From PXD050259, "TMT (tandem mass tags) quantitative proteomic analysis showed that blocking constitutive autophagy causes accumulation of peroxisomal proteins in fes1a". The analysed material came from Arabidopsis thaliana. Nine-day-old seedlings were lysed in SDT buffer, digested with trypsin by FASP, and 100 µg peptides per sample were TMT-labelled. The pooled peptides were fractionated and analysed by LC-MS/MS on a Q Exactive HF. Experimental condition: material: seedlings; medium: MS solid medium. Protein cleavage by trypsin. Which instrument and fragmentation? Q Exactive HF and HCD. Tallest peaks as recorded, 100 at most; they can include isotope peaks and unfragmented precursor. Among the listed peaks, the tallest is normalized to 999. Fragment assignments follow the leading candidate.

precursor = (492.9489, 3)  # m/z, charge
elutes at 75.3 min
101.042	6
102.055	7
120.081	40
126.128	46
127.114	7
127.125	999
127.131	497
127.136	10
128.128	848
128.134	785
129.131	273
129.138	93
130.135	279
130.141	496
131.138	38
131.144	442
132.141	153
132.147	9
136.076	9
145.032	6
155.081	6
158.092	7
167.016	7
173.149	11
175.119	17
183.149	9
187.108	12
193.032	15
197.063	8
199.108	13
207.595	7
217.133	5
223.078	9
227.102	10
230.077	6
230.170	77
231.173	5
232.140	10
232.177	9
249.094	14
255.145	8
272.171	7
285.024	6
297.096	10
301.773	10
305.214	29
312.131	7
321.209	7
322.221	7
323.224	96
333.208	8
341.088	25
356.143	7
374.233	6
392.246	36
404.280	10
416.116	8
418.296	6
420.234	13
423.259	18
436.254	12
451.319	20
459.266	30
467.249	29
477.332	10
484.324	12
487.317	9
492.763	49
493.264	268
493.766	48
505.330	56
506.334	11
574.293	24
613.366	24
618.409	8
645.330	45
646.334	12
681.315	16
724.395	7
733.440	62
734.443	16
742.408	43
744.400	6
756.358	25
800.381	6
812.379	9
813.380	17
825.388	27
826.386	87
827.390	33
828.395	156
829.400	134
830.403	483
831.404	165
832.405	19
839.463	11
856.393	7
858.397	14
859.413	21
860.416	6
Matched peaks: 175.119 [y1] | 232.140 [y2] | 459.266 [y4] | 574.293 [y5] | 645.330 [y6] | 744.400 [y7] | 392.246 [b1] | 505.330 [b2] | 618.409 [b3] | 733.440 [b4] | 158.092 [y1-NH3] | 487.317 [b2-H2O] | 477.332 [a2] | 305.214 [cleaved tag] | 126.128 [tag reporter] | 127.125 [tag reporter] | 127.131 [tag reporter] | 127.136 [tag reporter] | 128.128 [tag reporter] | 128.134 [tag reporter] | 129.131 [tag reporter] | 129.138 [tag reporter] | 130.135 [tag reporter] | 130.141 [tag reporter] | 131.138 [tag reporter] | 131.144 [tag reporter] | 132.141 [tag reporter] | 132.147 [tag reporter] | 506.334 [b2 isotope] | 646.334 [y6 isotope] | 734.443 [b4 isotope]
Possible peptides:
  (+304.21)-SLLDVADNLGR, 99%
Chemical formula: C57[13C]7H110N16[15N]2O21 | Precursor error: -1.3 ppm | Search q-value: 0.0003 | Neutral mass: 1475.825 Da | Stretches of unproven order: N8-L9